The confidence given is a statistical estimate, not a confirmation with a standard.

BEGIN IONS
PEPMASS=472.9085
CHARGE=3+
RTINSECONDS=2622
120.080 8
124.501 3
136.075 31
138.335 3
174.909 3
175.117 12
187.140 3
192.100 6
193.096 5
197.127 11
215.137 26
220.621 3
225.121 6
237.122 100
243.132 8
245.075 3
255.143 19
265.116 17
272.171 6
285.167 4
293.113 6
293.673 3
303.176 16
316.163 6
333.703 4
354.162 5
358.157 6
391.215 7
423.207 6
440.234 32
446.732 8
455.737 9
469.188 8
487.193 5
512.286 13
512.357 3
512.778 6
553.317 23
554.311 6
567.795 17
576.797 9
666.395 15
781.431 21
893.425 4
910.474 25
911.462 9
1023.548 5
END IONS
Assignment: TYELEDLLHQR
Match probability: 99%
Molecular formula: C62H97N17O21 | Precursor error: -0.6 ppm | Matched intensity: 78% | Backbone bonds with an ion: 9 of 10 | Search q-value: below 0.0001 | Source protein: Retinoblastoma-binding protein homolog 5 (rbbp-5, Q09309) | Species: Caenorhabditis elegans
Assignments:
136.075 Imm-Y
175.117 y(1)
215.137 internal EL-CO
220.621 y(3)++
225.121 internal EL-H2O
237.122 a(2)
243.132 internal EL
245.075 internal ED
265.116 b(2)
285.167 y(2)-H2O
293.113 internal YE
303.176 y(2)
333.703 y(5)++
358.157 internal LED
391.215 y(6)++
423.207 y(3)-NH3
440.234 y(3)
446.732 y(7)-H2O++
455.737 y(7)++
512.286 y(8)++
553.317 y(4)
567.795 y(9)-H2O++
576.797 y(9)++
666.395 y(5)
781.431 y(6)
910.474 y(7)
1023.548 y(8)

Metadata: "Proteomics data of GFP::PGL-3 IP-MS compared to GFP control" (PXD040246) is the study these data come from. Taxon: Caenorhabditis elegans. Sample conditions: material: embryos; treatment: heat stress (26 °C); extract: GFP-Trap immunoprecipitation. Digestion enzyme: trypsin. Peptides were fragmented with HCD and the spectra were recorded on Orbitrap Exploris 480.